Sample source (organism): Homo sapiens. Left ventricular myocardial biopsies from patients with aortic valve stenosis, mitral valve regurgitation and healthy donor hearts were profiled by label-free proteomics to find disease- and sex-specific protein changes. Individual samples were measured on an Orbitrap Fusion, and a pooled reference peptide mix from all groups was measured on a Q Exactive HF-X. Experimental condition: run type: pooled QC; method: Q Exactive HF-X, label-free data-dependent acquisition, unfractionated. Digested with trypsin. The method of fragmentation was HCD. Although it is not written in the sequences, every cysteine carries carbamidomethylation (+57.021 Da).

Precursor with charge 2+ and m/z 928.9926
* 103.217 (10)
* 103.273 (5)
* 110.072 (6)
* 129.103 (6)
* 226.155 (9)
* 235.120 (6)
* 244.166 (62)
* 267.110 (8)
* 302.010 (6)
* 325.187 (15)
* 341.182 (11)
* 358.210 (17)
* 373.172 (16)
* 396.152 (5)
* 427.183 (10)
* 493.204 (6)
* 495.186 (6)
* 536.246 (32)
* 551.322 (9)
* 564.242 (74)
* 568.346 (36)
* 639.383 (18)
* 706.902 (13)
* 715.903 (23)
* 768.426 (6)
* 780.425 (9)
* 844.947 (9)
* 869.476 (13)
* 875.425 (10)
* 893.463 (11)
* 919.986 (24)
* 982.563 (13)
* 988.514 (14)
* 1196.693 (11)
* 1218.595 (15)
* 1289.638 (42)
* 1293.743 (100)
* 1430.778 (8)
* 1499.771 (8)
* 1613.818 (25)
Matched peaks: {"y12": 1293.743, "b5": 564.242, "y2": 244.166, "b12": 1289.638, "y5": 568.346, "a5": 536.246, "b15": 1613.818, "prec-H2O 2+": 919.986, "y13 2+": 715.903, "y6": 639.383, "y3": 358.210, "b11": 1218.595, "internal PLN": 325.187, "b9": 988.514, "y8": 869.476, "y13-H2O 2+": 706.902, "y9": 982.563, "y3-NH3": 341.182, "y11": 1196.693, "b4": 427.183, "b8": 875.425, "y2-H2O": 226.155, "y5-NH3": 551.322, "y15 2+": 844.947, "y14 2+": 780.425, "b14": 1499.771, "internal EH": 267.110, "internal PEEH": 493.204, "imm. H": 110.072, "internal HP": 235.120, "y1-H2O": 129.103, "y7": 768.426, "internal EEH": 396.152}
Likeliest peptide: APEEHPTLLTEAPLNPK, probability 0.99
Mods: none; Molecular formula: C83H133N21O27; Mass error: +1.4 ppm; Explained intensity: 91%; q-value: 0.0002; Termini: one end was not made by the enzyme